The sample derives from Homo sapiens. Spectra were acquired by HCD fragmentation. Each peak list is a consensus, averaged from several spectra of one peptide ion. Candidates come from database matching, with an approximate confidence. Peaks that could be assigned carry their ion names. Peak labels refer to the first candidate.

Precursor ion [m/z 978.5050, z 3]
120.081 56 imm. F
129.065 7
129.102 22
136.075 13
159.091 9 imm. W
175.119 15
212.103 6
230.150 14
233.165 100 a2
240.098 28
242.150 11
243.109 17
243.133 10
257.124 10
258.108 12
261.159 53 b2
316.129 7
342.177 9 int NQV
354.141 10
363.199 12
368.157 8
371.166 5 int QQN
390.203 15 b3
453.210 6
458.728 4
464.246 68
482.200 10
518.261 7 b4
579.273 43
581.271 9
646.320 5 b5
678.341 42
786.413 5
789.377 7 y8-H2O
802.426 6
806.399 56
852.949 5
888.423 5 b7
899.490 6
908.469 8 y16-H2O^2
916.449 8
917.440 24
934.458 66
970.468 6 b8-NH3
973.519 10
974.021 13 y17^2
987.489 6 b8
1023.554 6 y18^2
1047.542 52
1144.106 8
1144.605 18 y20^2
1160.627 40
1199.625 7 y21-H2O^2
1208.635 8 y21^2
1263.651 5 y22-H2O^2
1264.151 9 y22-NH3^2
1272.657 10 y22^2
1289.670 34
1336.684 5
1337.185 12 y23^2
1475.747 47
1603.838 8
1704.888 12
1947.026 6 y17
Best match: FLEQQNQVLQTKWELLQQVNTSTGT (confidence 90%)
Chemical formula: C129H205N35O43 | Explained intensity: 33% | Bonds covered: 6 of 24 | Protein match: Keratin, type II cytoskeletal 1b (KRT77, Q7Z794) | Protein positions: 184-208 | Taxon: Homo sapiens | Order taken from the database: F1-L2, N6-Q7, L9-T25